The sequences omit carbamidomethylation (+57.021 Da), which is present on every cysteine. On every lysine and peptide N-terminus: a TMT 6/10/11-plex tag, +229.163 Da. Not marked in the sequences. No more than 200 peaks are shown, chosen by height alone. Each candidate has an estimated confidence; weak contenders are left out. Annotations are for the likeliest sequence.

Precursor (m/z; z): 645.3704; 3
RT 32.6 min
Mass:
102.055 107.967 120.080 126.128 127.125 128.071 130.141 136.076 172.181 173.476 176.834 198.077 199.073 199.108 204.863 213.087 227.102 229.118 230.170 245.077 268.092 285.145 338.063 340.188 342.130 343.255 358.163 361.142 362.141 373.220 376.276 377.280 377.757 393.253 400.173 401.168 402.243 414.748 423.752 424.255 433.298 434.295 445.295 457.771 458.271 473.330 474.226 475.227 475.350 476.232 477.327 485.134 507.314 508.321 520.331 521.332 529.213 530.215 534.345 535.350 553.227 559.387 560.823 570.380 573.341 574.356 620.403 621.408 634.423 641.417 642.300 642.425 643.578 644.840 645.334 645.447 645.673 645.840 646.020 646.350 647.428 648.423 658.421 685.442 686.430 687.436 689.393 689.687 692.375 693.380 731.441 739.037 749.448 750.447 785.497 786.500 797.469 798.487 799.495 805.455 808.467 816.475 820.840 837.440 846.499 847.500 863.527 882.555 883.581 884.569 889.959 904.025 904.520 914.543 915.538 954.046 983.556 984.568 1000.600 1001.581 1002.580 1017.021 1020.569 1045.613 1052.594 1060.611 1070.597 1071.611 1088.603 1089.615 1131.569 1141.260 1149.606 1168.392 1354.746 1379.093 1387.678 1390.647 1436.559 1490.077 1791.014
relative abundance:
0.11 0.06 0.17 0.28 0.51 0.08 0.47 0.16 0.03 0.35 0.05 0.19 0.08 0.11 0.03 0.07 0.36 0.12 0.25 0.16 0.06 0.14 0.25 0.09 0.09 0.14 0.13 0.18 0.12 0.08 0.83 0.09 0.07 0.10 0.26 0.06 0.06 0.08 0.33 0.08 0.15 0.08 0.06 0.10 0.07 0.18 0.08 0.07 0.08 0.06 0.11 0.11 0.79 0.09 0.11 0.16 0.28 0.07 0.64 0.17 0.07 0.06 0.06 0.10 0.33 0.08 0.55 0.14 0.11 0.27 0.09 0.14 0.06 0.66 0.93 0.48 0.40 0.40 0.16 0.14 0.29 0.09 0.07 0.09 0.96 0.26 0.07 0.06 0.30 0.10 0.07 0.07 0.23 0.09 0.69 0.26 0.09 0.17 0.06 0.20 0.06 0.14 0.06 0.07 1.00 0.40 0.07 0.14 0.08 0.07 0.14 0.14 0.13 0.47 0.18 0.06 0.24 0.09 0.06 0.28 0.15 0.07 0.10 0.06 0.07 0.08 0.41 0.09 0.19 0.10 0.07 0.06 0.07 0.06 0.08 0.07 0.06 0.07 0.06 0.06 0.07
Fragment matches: 376.276 -> y1 +K | 507.314 -> y2 +M | 620.403 -> y3 +L | 749.448 -> y4 +E | 846.499 -> y5 +P | 423.752 -> y5++ | 1020.569 -> y7 +SS | 1149.606 -> y8 +E | 343.255 -> b1 +L | 573.341 -> b3 +TE | 686.430 -> b4 +L | 785.497 -> b5 +V | 914.543 -> b6 +E | 1001.581 -> b7 +S | 1088.603 -> b8 +S | 731.441 -> y4-H2O | 414.748 -> y5-H2O++ | 983.556 -> b7-H2O | 1070.597 -> b8-H2O | 1060.611 -> a8 | 199.108 -> int PE-CO | 227.102 -> int PE | 229.118 -> int VE | 340.188 -> int PEL | 401.168 -> int ESSP | 102.055 -> immonium E | 230.170 -> intact tag | 126.128 -> reporter ion | 127.125 -> reporter ion | 130.141 -> reporter ion | 377.280 -> y1 M+1 | 424.255 -> y5++ M+1 | 508.321 -> y2 M+1 | 621.408 -> y3 M+1 | 687.436 -> b4 M+1 | 750.447 -> y4 M+1 | 786.500 -> b5 M+1 | 847.500 -> y5 M+1 | 915.538 -> b6 M+1 | 984.568 -> b7-H2O M+1 | 1002.580 -> b7 M+1 | 1089.615 -> b8 M+1
Peptide call: LTELVESSPELMK (confidence 99%)
PTMs: only the fixed ones; Molecular formula: C80[13C]8H150N16[15N]2O27S; Calculated mass: 1933.0848 Da; Precursor mass error: +2.4 ppm; Share of listed intensity explained: 47%; Backbone bonds with an ion: 11 of 12; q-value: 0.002; Order not shown by the fragments: T2-E3

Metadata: Origin (species): Chlamydomonas reinhardtii. The sample: material: extracellular vesicles from culture medium. Proteins were cut into peptides with trypsin. Data were collected with HCD fragmentation on Orbitrap Fusion.